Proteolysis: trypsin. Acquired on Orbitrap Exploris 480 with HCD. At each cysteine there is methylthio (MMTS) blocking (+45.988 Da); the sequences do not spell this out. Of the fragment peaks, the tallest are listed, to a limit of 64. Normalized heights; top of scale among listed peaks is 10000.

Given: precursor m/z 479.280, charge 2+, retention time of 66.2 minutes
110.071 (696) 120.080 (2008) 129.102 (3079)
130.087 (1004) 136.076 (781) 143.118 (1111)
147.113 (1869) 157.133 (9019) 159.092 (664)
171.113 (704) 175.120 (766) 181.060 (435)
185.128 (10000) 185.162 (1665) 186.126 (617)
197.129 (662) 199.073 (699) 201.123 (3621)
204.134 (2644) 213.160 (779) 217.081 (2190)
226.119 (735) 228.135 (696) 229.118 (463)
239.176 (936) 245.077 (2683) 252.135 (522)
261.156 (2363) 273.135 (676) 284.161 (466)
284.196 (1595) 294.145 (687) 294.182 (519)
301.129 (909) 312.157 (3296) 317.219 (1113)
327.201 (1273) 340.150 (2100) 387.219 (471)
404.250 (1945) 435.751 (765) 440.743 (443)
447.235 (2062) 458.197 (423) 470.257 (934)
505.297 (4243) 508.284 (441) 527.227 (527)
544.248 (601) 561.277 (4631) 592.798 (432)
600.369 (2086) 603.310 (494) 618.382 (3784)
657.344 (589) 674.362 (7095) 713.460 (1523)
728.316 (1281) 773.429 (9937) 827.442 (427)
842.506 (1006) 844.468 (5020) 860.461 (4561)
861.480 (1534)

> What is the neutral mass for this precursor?
By the relation M = (m/z − 1.00728) × 2, M is 956.545 Da.

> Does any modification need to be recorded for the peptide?
No, none.

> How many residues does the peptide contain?
Peptide length = 8 residues.

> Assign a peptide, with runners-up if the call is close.
LAVLNWNK (prob. 99%)

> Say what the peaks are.
y1-18 129.102, y1-17 130.087, int(AV-28) 143.118, y1 147.113, a2 157.133, imm W 159.092, int(AV) 171.113, b2 185.128, int(VL) 213.160, int(LN) 228.135, y2 261.156, int(NW-28) 273.135, b3 284.196, int(NW) 301.129, int(VLN) 327.201, y6^2 387.219, y3 447.235, y4-17 544.248, y4 561.277, y5 674.362, y6 773.429, y7-17 827.442, y7 844.468